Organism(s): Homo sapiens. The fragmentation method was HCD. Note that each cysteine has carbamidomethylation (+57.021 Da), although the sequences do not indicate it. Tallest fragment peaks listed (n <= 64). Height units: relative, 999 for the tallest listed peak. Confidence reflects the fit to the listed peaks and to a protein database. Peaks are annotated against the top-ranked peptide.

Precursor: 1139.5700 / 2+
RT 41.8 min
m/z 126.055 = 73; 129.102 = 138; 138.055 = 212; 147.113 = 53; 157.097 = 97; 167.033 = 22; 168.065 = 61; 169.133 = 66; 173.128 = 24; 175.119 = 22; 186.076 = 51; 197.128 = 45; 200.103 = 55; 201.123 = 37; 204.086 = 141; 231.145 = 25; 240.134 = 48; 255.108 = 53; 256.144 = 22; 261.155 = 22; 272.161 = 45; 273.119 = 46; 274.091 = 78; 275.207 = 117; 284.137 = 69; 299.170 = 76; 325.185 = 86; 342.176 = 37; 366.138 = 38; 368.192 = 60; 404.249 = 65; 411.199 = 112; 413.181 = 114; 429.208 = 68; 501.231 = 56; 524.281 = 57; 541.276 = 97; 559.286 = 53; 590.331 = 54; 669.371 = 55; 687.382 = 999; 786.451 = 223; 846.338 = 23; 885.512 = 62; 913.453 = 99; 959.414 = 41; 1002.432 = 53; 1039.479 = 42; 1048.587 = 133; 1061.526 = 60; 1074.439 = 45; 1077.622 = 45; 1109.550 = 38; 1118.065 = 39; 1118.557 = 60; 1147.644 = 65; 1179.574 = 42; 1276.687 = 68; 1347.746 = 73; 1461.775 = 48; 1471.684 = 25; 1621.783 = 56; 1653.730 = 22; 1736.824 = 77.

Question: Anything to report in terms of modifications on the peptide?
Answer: Yes, it has carbamylation on the N-terminus.

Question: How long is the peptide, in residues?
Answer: A total of 19 residues.

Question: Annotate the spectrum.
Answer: a1 129.102 | y1 147.113 | b1 157.097 | internal-VP-CO 169.133 | internal-SL-CO 173.128 | internal-VP 197.128 | internal-SL 201.123 | internal-GQS-H2O 255.108 | internal-PW-CO 256.144 | internal-GQS 273.119 | y2 275.207 | internal-PW 284.137 | b3 342.176 | y3 404.249 | b4-H2O 411.199 | internal-PWE 413.181 | b4 429.208 | b5-H2O 524.281 | internal-PWEK 541.276 | y4 590.331 | y5-H2O 669.371 | y5 687.382 | y6 786.451 | y7 885.512 | b9 1002.432 | y8 1048.587 | y18++ 1061.526 | y9 1147.644 | y10 1276.687 | y11 1347.746 | y12 1461.775 | y13 1621.783 | y14 1736.824

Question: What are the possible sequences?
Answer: (carb)-LGQSLDCNAEVYVVPWEKK (confidence 0.90)

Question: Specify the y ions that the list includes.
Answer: y1, y2, y3, y4, y5, y6, y7, y8, y9, y10, y11, y12, y13, y14 and y18.